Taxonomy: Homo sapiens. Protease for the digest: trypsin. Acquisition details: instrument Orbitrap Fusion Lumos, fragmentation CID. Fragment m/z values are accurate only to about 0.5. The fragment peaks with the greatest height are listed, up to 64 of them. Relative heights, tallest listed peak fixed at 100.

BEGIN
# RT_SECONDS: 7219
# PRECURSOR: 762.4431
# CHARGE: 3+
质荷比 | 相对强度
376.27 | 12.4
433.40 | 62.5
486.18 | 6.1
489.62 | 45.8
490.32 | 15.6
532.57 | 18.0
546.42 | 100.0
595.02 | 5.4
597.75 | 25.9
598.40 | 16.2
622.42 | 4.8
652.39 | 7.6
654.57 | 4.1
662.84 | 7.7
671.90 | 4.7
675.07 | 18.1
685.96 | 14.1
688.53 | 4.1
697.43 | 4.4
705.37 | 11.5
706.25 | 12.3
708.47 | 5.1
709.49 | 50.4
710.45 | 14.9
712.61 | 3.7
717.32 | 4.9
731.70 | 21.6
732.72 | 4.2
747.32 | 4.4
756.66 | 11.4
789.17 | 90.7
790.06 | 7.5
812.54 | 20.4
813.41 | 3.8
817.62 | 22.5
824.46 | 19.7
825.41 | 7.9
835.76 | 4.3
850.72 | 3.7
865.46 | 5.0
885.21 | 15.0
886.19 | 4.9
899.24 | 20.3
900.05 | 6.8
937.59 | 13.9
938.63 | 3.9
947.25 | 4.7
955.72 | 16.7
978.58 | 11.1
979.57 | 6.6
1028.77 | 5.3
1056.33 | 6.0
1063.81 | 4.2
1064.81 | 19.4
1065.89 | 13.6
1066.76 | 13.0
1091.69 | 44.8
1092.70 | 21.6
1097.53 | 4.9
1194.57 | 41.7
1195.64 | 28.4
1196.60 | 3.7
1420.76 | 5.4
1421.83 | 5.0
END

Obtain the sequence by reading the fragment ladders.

The neutral mass of the precursor (m/z 762.4431, 3+) is 2284.307 Da.

Series: y; read from: C-terminus; start: water plus a proton (19.018):
y1 376.27: +357.25 = K(+229.16)
y3 652.39: +276.12 = a gap (could be E + F, or E + M(+15.99), or L/I + Y, in either order)
y4 709.49: +57.10 = G
y5 824.46: +114.97 = D
y6 937.59: +113.13 = L/I
y7 1097.53: +159.94 = C(+57.02)
y8 1194.57: +97.04 = P
y10 1420.76: +226.19 = a gap (could be E + P, or L/I + L/I, in either order)
From the final y ion to the full peptide (MH+): 864.55 = a gap, left open

b series, read from the N-terminus, beginning at a proton (1.007):
b(n) 865.46: +864.45 = a gap, left open
b(n) 978.58: +113.12 = L/I
b(n) 1091.69: +113.11 = L/I

From these steps alone: <864.45>LLPC(cam)LDG<276.12>K(tmt). Read L as L or I.

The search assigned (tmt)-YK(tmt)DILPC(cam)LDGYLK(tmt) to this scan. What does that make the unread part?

The gap of 864.45 is (tmt)-YK(tmt)D, calculated 864.511.
The gap of 276.12 is YL, calculated 276.147.
Calculated mass 2284.311 Da; observed 2284.307 Da.

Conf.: 0.99
Peaks accounted for: 376.27 y1; 652.39 y3; 709.49 y4; 824.46 y5; 937.59 y6; 1097.53 y7; 1194.57 y8; 597.75 y8++; 654.57 y9++; 1420.76 y10; 865.46 b3; 433.40 b3++; 978.58 b4; 1091.69 b5; 546.42 b5++; 595.02 b6++; 675.07 b7++; 731.70 b8++; 789.17 b9++; 817.62 b10++; 899.24 b11++; 955.72 b12++; 489.62 b4++ or y2; 756.66 prec-H2O+++; 710.45 y4 isotope; 825.41 y5 isotope; 938.63 y6 isotope; 979.57 b4 isotope; 1092.70 b5 isotope; 1195.64 y8 isotope; 1421.83 y10 isotope